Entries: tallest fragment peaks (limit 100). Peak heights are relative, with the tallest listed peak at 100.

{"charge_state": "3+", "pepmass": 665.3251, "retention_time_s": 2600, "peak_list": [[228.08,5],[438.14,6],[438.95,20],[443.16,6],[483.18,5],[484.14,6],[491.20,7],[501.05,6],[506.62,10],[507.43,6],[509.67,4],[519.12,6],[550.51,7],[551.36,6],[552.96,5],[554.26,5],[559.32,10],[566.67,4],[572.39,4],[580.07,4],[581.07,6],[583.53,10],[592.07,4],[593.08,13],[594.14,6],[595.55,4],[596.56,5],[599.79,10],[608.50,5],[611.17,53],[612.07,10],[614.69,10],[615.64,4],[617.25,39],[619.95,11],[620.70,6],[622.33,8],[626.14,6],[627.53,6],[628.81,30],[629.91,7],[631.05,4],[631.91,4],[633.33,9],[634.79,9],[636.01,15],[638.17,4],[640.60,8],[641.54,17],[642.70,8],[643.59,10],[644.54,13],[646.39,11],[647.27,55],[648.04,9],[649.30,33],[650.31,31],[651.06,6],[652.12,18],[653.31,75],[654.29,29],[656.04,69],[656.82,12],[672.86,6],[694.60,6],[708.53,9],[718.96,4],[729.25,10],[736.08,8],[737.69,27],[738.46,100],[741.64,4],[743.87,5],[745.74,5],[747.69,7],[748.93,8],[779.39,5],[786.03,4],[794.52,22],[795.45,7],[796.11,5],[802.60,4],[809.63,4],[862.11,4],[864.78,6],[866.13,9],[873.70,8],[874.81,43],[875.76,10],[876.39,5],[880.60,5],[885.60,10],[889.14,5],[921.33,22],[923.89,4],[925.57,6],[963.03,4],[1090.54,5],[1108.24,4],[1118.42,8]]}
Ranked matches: {"SGTC(cam)IPLHDHPGMHGMLK(+6)": "very high"}
Chemical formula: C78[13C]6H134N26O24S3; Monoisotopic mass: 1992.9428 Da; Bonds covered: 7 of 17; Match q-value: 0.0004; Organism: Mus musculus; Observed mass: 1992.953 Da; Residues whose order the peaks leave open: S1-G2, C4-I5, P6-L7, H8-H10, G12-L17
Peaks accounted for: 738.46 y13²⁺, 874.81 y15²⁺, 617.25 y16³⁺, 921.33 b17²⁺, 438.95 y8²⁺, 729.25 b7, 633.33 y11²⁺, 1118.42 b10, 925.57 y16²⁺, 519.12 b5, 779.39 y7, 876.39 y8

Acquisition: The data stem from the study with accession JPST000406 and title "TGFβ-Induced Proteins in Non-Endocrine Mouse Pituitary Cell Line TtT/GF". Sample source (organism): Mus musculus. The sample: strain: TtT/GF; material: cultured cells; silac mix: vehicle (light) and SB431542 TGFβ receptor I inhibitor (heavy); fraction: fraction 15. Proteins were digested with trypsin. Spectra from LTQ Orbitrap. Fragment masses are of low resolution, good to about 0.5 m/z.